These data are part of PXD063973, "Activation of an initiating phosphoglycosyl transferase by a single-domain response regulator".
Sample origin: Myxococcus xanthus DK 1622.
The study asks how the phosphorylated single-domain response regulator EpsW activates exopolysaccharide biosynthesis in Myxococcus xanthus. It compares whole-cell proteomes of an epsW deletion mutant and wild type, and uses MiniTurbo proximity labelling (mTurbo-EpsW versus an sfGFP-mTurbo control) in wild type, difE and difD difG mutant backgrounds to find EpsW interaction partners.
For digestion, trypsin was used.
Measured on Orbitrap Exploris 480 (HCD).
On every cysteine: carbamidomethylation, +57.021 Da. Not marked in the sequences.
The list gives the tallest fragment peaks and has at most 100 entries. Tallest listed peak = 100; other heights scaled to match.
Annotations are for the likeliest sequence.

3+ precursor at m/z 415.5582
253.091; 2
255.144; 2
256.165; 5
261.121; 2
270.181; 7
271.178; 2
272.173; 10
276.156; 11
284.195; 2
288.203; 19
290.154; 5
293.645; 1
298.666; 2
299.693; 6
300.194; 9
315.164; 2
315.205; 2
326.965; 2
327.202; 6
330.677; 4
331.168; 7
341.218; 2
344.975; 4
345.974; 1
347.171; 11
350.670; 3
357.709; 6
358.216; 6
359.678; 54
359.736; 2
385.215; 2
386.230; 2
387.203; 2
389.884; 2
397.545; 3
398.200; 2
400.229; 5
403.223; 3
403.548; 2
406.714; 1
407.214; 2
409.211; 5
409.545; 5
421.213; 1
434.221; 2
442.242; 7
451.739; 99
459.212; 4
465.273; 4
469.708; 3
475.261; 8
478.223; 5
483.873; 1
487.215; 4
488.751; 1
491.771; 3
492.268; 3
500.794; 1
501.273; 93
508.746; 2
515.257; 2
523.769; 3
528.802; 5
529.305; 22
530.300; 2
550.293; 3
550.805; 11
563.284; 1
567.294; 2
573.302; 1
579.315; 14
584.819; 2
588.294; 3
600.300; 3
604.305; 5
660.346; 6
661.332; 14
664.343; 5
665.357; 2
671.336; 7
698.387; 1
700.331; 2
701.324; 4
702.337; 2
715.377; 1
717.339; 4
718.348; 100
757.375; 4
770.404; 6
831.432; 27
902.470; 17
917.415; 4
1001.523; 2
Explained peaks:
256.165: int. GVV
270.181: int. VVA
284.195: int. VAI
315.164: int. GEK
327.202: int. GVVA
331.168: y6(2+)
341.218: int. VAIG
347.171: y3
350.670: y7-18(2+)
359.678: y7(2+)
407.214: y8-18(2+)
451.739: y9(2+)
475.261: y4
492.268: y10-18(2+)
501.273: y10(2+)
550.805: y11(2+)
579.315: y12(2+)
604.305: y5
661.332: y6
700.331: y7-18
701.324: y7-17
718.348: y7
770.404: b9
831.432: y8
902.470: y9
Interpretation: SGVVAIGGEKDGR (secure, 99%)
Modified residues: none
Chemical formula: C51H89N17O19
Theoretical neutral mass: 1243.6521 Da
Precursor mass error: +0.6 ppm
Share of listed intensity explained: 66%
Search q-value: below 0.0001
Taxon: Myxococcus xanthus
Neutral mass: 1243.653 Da
Stretches of unproven order: D11-R13